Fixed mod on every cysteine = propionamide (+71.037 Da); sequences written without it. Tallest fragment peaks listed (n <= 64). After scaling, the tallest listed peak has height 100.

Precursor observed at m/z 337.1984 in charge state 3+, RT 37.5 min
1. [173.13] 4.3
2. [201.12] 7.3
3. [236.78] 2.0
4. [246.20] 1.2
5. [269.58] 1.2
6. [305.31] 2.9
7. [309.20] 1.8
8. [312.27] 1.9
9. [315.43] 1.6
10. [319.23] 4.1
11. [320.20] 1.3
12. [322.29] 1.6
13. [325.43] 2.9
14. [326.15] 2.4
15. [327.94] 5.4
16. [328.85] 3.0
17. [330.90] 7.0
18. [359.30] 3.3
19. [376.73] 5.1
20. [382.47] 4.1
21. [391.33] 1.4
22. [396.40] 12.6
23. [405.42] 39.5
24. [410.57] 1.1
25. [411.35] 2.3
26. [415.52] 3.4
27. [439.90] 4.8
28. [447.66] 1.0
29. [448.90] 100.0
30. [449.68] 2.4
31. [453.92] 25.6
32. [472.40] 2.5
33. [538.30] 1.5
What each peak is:
359.30: y3
472.40: y4
236.78: y4++
305.31: y5++
405.42: y7++
448.90: y8++
396.40: y7-H2O++
173.13: a2
Assignment: LSEAHIIAR
Reliability: 0.99
Close rivals: none
Modified residues: none
Chemical formula: C44H76N14O13
Calculated monoisotopic mass: 1008.5716 Da
Error: +1.7 ppm
Matched intensity: 64%
Organism: Clostridioides difficile
Neutral mass: 1008.573 Da
Order not fixed by the main ion series: E3-A4, I7-R9

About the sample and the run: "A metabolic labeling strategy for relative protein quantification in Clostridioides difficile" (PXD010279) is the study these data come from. The sample analysed here came from Clostridioides difficile 630. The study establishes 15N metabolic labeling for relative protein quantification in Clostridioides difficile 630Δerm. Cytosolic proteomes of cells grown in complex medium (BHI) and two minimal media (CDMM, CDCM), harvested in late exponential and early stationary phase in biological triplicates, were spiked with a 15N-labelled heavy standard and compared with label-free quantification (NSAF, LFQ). Conditions of this sample: strain: 630Δerm; material: cells; extract: cytosolic protein fraction; medium: brain heart infusion (BHI) complex medium; time: late exponential phase; internal standard: 15N-labelled cells grown on 15N-CDCM. Proteins were subjected to digestion with trypsin. The instrument in this experiment was LTQ Orbitrap Velos; ions were fragmented by CID. Expect fragment mass errors of up to 0.5 m/z.